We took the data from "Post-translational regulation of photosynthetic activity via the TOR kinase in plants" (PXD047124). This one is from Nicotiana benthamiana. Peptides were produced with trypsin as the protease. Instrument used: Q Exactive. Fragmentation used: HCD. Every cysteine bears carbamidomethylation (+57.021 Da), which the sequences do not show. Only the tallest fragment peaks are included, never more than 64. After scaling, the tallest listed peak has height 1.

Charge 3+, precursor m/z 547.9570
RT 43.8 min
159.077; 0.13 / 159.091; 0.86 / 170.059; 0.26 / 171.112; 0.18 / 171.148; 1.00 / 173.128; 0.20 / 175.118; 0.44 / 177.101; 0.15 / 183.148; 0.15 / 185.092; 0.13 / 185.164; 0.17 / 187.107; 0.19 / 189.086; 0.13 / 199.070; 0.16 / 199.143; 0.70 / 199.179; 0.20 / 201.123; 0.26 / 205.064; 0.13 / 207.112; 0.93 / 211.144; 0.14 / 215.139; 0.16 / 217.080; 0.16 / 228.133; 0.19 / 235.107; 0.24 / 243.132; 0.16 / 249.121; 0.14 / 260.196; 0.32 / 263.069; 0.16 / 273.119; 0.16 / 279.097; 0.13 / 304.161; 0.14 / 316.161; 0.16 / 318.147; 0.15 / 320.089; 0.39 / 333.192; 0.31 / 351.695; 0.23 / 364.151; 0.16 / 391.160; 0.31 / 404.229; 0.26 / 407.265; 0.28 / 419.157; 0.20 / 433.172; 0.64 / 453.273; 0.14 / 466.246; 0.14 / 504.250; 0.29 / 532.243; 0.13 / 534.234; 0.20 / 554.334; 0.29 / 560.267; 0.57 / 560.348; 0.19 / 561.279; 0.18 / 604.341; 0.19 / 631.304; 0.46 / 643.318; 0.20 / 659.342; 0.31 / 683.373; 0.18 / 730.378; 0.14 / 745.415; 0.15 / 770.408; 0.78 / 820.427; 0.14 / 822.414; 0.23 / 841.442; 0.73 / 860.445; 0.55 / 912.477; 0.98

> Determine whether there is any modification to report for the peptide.
Yes, it is modified: oxidation on M5.

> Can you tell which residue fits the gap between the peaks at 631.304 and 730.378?
The separation is 99.074, consistent with valine (V) at residue mass 99.068.

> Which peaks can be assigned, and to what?
* 171.148 = a2
* 199.143 = b2
* 260.196 = y2
* 318.147 = IGM[+15.9949] internal
* 320.089 = GM[+15.9949]D internal
* 364.151 = SEF internal
* 407.265 = y3
* 419.157 = GM[+15.9949]DV internal
* 433.172 = IGM[+15.9949]D internal
* 554.334 = y4
* 631.304 = b6
* 683.373 = y5
* 730.378 = b7
* 770.408 = y6
* 841.442 = y7
* 912.477 = y8

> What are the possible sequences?
VVIGM[+15.9949]DVAASEFFLK (0.99)

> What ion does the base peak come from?
Peak at m/z 171.148, assigned a2: the first 2 residues (VV), charge 1+, minus CO.

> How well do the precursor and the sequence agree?
From the calculated m/z, 547.9567, an error of +0.5 ppm follows.

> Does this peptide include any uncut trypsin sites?
Zero missed sites.

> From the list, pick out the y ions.
y2, y3, y4, y5, y6, y7 and y8.